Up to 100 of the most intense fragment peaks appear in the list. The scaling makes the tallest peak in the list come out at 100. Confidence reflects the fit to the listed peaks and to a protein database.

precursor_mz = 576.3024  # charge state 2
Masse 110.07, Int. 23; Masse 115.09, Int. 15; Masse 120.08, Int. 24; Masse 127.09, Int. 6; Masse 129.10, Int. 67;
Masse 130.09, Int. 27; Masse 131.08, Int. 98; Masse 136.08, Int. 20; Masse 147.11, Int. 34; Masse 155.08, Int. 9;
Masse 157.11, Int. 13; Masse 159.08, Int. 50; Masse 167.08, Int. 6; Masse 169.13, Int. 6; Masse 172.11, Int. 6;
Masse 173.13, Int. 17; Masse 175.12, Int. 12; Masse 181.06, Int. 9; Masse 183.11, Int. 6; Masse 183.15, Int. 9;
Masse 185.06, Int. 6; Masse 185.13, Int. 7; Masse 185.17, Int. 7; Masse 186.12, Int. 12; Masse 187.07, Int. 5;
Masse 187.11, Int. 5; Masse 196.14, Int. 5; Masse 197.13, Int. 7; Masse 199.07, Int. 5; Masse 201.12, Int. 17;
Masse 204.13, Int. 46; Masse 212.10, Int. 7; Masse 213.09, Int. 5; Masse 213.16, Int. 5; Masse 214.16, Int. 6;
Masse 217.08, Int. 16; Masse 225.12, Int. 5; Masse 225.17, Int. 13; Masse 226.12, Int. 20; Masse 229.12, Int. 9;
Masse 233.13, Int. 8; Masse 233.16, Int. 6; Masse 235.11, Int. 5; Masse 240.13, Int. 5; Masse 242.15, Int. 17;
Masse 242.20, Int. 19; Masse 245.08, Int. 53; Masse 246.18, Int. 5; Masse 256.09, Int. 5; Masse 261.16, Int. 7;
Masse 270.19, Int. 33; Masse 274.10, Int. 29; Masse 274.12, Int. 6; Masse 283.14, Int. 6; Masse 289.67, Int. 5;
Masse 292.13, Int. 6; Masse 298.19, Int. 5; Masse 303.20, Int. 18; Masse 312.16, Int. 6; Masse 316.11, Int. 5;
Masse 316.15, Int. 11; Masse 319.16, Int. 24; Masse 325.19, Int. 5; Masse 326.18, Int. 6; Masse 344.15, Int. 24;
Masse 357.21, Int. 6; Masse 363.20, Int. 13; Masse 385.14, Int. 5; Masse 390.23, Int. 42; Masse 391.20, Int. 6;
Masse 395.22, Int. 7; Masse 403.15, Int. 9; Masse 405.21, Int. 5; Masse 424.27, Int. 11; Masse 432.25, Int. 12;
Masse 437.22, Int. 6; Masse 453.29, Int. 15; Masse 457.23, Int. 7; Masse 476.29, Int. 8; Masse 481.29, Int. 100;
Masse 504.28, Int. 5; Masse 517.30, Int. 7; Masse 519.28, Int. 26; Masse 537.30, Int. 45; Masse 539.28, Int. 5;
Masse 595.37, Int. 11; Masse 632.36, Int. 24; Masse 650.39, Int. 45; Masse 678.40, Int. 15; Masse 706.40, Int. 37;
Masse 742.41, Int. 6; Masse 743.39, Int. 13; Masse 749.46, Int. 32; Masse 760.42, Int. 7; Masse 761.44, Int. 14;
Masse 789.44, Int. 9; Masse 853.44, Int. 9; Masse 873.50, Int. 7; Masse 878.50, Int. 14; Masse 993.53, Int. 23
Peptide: SADEVLFSGVK (0.99)
Elemental formula: C51H82N12O18 | Monoisotopic mass: 1150.5870 Da | Explained intensity: 40% | Bond coverage: 9 of 10 | Observed mass: 1150.590 Da
Labelled peaks: 147.11 y1 | 246.18 y2 | 303.20 y3 | 390.23 y4 | 537.30 y5 | 650.39 y6 | 749.46 y7 | 878.50 y8 | 993.53 y9 | 159.08 b2 | 274.10 b3 | 403.15 b4 | 129.10 y1-H2O | 130.09 y1-NH3 | 256.09 b3-H2O | 385.14 b4-H2O | 131.08 a2 | 274.12 internal FSG-H2O | 292.13 internal FSG | 316.11 internal ADE | 344.15 internal DEV | 391.20 internal FSGV | 405.21 internal LFSG | 457.23 internal DEVL | 120.08 Imm-F

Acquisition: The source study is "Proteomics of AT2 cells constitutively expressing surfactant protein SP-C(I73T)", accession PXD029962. Organism(s): Mus musculus. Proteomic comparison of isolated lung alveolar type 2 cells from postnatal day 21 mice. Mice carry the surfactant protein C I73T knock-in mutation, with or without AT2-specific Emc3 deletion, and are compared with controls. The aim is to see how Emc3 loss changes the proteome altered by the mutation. Sample conditions: strain: C57BL/6J; material: isolated lung alveolar type 2 cells; genotype: Sftpc I73T knock-in (I73T/CreERT). Digestion protease: trypsin. Setup: Q Exactive HF, HCD.